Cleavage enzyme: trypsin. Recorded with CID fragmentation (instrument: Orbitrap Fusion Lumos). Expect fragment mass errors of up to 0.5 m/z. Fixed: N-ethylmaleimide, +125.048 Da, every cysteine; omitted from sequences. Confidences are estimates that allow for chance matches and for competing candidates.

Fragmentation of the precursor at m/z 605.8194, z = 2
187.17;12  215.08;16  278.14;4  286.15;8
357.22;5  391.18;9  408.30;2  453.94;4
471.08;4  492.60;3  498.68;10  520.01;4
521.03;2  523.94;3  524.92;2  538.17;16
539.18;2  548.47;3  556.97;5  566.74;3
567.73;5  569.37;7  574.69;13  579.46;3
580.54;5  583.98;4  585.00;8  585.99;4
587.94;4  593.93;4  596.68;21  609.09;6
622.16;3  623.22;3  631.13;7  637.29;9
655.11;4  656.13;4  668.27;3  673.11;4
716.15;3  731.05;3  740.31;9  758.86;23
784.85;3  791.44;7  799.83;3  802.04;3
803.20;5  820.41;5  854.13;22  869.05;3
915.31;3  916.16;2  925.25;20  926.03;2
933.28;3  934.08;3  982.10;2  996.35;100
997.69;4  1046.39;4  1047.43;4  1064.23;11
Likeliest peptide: TLAANMAFLMK (secure, 99%)
PTMs: none
Formula: C54H91N13O14S2
Calculated monoisotopic mass: 1209.6250 Da
Precursor error: -0.6 ppm
Bond coverage: 8 of 10
Residues the ladder does not order: T1-L2, M6-A7
Fragment ions:
  187.17 a2
  215.08 b2
  278.14 y2
  286.15 b3
  357.22 b4
  391.18 y3
  471.08 b5
  498.68 y9 2+
  538.17 y4
  539.18 y4 13C
  585.00 b6-NH3
  585.99 b6-NH3 13C
  596.68 p-H2O 2+
  656.13 b7-NH3
  673.11 b7
  740.31 y6
  803.20 b8-NH3
  820.41 b8
  854.13 y7
  915.31 b9-H2O
  925.25 y8
  933.28 b9
  996.35 y9
  1046.39 b10-H2O
  1064.23 b10